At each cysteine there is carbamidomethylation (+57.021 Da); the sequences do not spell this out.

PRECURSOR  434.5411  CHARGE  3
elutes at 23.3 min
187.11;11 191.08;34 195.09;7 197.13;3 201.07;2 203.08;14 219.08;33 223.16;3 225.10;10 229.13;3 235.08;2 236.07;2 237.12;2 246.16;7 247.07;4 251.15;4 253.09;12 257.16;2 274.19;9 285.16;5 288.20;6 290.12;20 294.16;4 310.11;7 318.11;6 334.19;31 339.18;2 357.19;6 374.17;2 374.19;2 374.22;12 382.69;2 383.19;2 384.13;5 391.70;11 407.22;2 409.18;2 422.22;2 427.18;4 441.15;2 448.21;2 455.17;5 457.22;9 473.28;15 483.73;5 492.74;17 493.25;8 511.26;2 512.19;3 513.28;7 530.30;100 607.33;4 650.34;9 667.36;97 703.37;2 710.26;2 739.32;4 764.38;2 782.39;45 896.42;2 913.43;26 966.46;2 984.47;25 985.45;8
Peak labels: 246.16 is y2 | 374.22 is y3 | 473.28 is y4 | 530.30 is y5 | 667.36 is y6 | 334.19 is y6++ | 782.39 is y7 | 391.70 is y7++ | 913.43 is y8 | 457.22 is y8++ | 984.47 is y9 | 492.74 is y9++ | 187.11 is b2 | 229.13 is y2-NH3 | 357.19 is y3-NH3 | 513.28 is y5-NH3 | 650.34 is y6-NH3 | 764.38 is y7-H2O | 382.69 is y7-H2O++ | 383.19 is y7-NH3++ | 448.21 is y8-H2O++ | 966.46 is y9-H2O | 483.73 is y9-H2O++ | 191.08 is internal SM-CO | 195.09 is internal HG | 201.07 is internal SM-H2O | 203.08 is internal MA | 219.08 is internal SM | 225.10 is internal DH-CO | 247.07 is internal MD | 253.09 is internal DH | 285.16 is internal GVQ | 290.12 is internal SMA | 294.16 is internal HGV | 310.11 is internal DHG | 318.11 is internal AMD | 384.13 is internal MDH | 422.22 is internal HGVQ | 441.15 is internal MDHG | 455.17 is internal AMDH
Best match: VSMAMDHGVQAR, firm
Molecular formula: C52H88N18O17S2
Calculated monoisotopic mass: 1300.6016 Da
Precursor mass error: -0.1 ppm
Share of listed intensity explained: 88%
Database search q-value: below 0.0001
Protein's organism: Leishmania mexicana
Precursor neutral mass: 1300.601 Da
Order not fixed by the main ion series: V1-S2, A11-R12

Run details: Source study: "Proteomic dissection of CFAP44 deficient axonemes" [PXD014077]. Sample from Leishmania mexicana MHOM/GT/2001/U1103. Promastigotes extracted with 1% octylglucoside, then 1M NaCl; flagellar skeletons purified by sucrose gradient centrifugation; FASP tryptic digestion; LC-MS/MS on Q Exactive; label-free quantitation (SINQ). The sample: strain: MHOM/GT/2001/U1103 Cas9 T7; material: flagellar skeletons (axonemes) of promastigotes; genotype: parental (Cas9 T7); extract: detergent- and salt-insoluble flagellar skeleton fraction. The proteins had been digested by trypsin. Peptides were fragmented with HCD and the spectra were recorded on Q Exactive.